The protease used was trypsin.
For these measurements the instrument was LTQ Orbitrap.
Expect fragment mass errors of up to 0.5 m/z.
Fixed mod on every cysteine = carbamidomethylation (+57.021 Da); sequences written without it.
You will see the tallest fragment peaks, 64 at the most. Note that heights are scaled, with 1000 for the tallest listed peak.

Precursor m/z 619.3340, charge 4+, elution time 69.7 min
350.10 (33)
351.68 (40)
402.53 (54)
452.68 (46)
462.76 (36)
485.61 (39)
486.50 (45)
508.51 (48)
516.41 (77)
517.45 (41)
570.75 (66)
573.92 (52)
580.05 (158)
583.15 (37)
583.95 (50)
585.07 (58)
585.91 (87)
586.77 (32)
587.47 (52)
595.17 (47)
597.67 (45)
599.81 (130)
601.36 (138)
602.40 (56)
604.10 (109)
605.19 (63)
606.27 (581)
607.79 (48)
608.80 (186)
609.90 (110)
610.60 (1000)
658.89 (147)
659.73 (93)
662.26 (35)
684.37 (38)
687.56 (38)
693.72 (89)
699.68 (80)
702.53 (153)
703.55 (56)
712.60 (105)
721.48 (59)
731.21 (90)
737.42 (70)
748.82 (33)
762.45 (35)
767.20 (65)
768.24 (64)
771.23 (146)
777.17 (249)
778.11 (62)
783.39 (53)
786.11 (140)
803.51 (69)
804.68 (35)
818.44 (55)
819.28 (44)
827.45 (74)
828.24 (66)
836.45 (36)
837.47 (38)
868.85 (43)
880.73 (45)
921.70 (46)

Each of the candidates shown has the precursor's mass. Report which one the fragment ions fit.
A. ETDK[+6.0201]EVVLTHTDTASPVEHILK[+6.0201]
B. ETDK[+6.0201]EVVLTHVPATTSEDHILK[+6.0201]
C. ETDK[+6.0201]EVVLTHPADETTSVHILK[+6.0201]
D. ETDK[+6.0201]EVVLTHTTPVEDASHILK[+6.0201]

C, peptide ETDK[+6.0201]EVVLTHPADETTSVHILK[+6.0201]. Ion types: b and y; matched: 11 for A, 11 for B, 19 for C and 11 for D.

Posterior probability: 99%
Annotated peaks: y4 516.41, b10²⁺ 580.05, y11-H2O²⁺ 601.36, y11²⁺ 610.60, y12²⁺ 658.89, y6 702.53, y6+i 703.55, b13-H2O²⁺ 712.60, b14²⁺ 786.11, y7 803.51, y7+i 804.68